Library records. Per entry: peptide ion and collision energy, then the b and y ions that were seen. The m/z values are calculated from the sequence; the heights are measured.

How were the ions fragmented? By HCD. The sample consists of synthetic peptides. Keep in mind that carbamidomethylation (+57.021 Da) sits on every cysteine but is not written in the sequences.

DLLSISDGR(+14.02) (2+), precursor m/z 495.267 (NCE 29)
189.135 10 y1
229.118 599 b2
246.156 220 y2
281.153 20 y5++
342.202 110 b3
361.183 50 y3
381.211 30 y7++
429.234 50 b4
448.215 340 y4
561.299 310 y5
648.331 999 y6
761.415 400 y7

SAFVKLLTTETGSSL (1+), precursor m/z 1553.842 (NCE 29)
306.145 440 b3
405.213 410 b4
533.308 150 b5
646.392 999 b6
759.476 969 b7
860.524 500 b8
908.457 80 y9
961.572 230 b9
1090.614 390 b10
1149.636 320 y11
1191.662 380 b11
1248.683 350 b12
1335.715 340 b13
1422.747 260 b14

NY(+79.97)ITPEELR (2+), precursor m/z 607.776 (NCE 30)
175.119 80 y1
288.203 120 y2
322.174 70 y5++
358.080 799 b2
372.698 30 y6++
417.246 60 y3
471.164 250 b3
546.288 30 y4
572.212 90 b4
643.341 999 y5
744.389 689 y6
857.473 589 y7
1100.502 90 y8

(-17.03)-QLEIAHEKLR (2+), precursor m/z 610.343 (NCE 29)
175.119 290 y1
225.123 140 b2
288.203 150 y2
341.703 400 y5++
354.166 480 b3
377.222 519 y6++
416.298 310 y3
433.764 569 y7++
467.250 350 b4
498.285 230 y8++
523.287 10 b9++
538.287 90 b5
545.341 559 y4
554.827 20 y9++
675.346 210 b6
682.399 969 y5
753.437 999 y6
804.389 160 b7
866.521 130 y7
932.484 80 b8
995.563 30 y8
1045.568 90 b9

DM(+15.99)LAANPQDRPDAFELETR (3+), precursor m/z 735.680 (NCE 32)
175.119 50 y1
263.070 759 b2
276.167 230 y2
376.154 270 b3
447.191 100 b4
518.293 60 y4
617.315 270 y10++
632.271 10 b6
647.336 10 y5
674.828 30 y11++
738.857 20 y12++
787.384 639 y13++
794.404 20 y6
844.405 420 y14++
865.441 160 y7
879.924 849 y15++
915.442 999 y16++
965.436 40 b17++
971.984 769 y17++
980.468 10 y8
1077.521 80 y9
1233.622 10 y10

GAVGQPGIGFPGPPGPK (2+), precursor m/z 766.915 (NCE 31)
228.134 150 b3
285.156 160 b4
398.240 20 y4
413.214 70 b5
495.293 90 y5
552.314 30 y6
560.811 260 y12++
649.367 360 y7
680.373 40 b8
796.435 50 y8
853.457 270 y9
884.462 20 b10
966.541 40 y10
1023.562 70 y11
1120.615 999 y12
1305.695 30 y14

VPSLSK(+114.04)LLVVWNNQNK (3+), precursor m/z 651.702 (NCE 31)
147.113 50 y1
197.128 120 b2
261.156 80 y2
284.160 40 b3
389.214 40 y3
397.245 50 b4
402.193 80 y6++
420.253 100 b7++
451.728 80 y7++
476.795 190 b8++
484.277 40 b5
503.257 180 y4
526.329 140 b9++
575.863 30 b10++
614.346 20 y10++
617.300 480 y5
668.903 10 b11++
726.414 110 b6
735.415 40 y11++
778.931 20 y12++
803.379 999 y6
835.473 20 y13++
839.499 220 b7
878.989 20 y14++
902.448 749 y7
927.515 70 y15++
952.583 310 b8
1001.516 380 y8
1051.651 220 b9
1114.600 100 y9
1150.719 60 b10
1227.684 30 y10

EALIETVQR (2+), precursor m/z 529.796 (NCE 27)
175.119 50 y1
201.087 270 b2
303.178 70 y2
314.171 230 b3
373.214 60 y6++
402.246 80 y3
427.255 30 b4
429.756 40 y7++
503.294 360 y4
632.336 999 y5
745.420 440 y6
858.504 150 y7

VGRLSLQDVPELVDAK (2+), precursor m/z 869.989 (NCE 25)
218.150 20 y2
333.177 10 y3
771.425 20 y7
869.484 110 b8
870.493 999 y8
968.552 30 b9
1521.827 20 b14

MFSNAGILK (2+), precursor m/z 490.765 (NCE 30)
147.113 120 y1
260.197 120 y2
279.116 110 b2
366.148 30 b3
373.281 30 y3
425.245 40 y8++
430.302 60 y4
501.340 70 y5
615.382 120 y6
702.414 999 y7
849.483 500 y8

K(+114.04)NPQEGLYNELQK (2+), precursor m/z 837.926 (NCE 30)
147.113 70 y1
275.171 110 y2
357.188 360 b2
388.255 100 y3
517.298 30 y4
582.299 80 b4
631.341 110 y5
644.302 30 b10++
659.836 270 y11++
711.342 90 b5
716.857 50 y12++
794.404 160 y6
881.448 30 b7
907.488 30 y7
964.510 290 y8
1044.511 90 b8
1093.552 240 y9
1221.611 30 y10
1287.596 40 b10
1318.664 999 y11
1432.707 40 y12

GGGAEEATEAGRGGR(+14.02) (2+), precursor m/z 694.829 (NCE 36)
115.050 50 b2
172.072 410 b3
189.135 340 y1
243.109 460 b4
246.156 70 y2
303.178 350 y3
358.694 80 y7++
372.151 230 b5
409.217 160 y8++
444.736 999 y9++
459.279 20 y4
501.194 150 b6
509.257 769 y10++
516.300 100 y5
572.231 120 b7
573.779 220 y11++
587.337 390 y6
609.297 160 y12++
637.808 310 y13++
666.319 150 y14++
716.380 120 y7
802.321 60 b9
817.427 210 y8
888.465 210 y9
1017.507 110 y10
1086.481 110 b12
1143.503 40 b13
1146.550 40 y11
1200.524 260 b14

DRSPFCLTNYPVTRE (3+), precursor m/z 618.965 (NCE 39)
148.060 130 y1
228.614 10 b4++
272.135 60 b2
301.169 120 y5++
302.148 20 b5++
304.162 50 y2
359.167 120 b3
382.163 50 b6++
405.209 150 y3
456.220 10 b4
489.229 30 b8++
504.278 200 y4
601.330 999 y5
603.289 370 b5
627.782 20 b10++
763.319 260 b6
764.394 130 y6
876.403 70 b7
878.437 190 y7
977.451 40 b8
979.484 100 y8
1091.494 90 b9

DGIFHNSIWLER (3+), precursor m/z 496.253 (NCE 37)
173.056 60 b2
175.119 400 y1
286.140 100 b3
304.162 190 y2
417.246 490 y3
527.775 90 y8++
570.267 80 b5
603.325 999 y4
684.310 90 b6
716.409 60 y5
771.342 180 b7
803.441 120 y6
884.426 20 b8
917.484 230 y7
1054.543 20 y8